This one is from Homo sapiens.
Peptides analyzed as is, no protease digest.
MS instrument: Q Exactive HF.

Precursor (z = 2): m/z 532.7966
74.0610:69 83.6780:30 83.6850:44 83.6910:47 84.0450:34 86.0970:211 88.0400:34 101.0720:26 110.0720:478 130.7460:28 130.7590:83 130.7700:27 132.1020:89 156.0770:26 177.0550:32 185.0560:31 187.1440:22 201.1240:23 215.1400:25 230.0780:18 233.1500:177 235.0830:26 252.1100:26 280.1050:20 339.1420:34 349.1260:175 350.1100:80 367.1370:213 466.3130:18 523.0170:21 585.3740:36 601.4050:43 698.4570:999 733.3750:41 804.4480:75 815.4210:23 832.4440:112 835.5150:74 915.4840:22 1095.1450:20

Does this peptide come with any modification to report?
No, there is none to report.

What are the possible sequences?
DNHPRLVTL (firm)

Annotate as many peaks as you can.
74.0610,Imm-T
86.0970,Imm-L/I
88.0400,a1
110.0720,Imm-H
132.1020,y1
201.1240,int(VT)
215.1400,y2-H2O
230.0780,b2
233.1500,y2
252.1100,int(NH)
339.1420,a3
349.1260,b3-H2O
350.1100,b3-NH3
367.1370,b3
466.3130,int(PRLV)
601.4050,y5
698.4570,y6
733.3750,b6
804.4480,a7
815.4210,b7-NH3
832.4440,b7
835.5150,y7
915.4840,b8-H2O

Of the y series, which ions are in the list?
y1, y2, y5, y6 and y7.

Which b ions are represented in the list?
b2, b3, b6 and b7.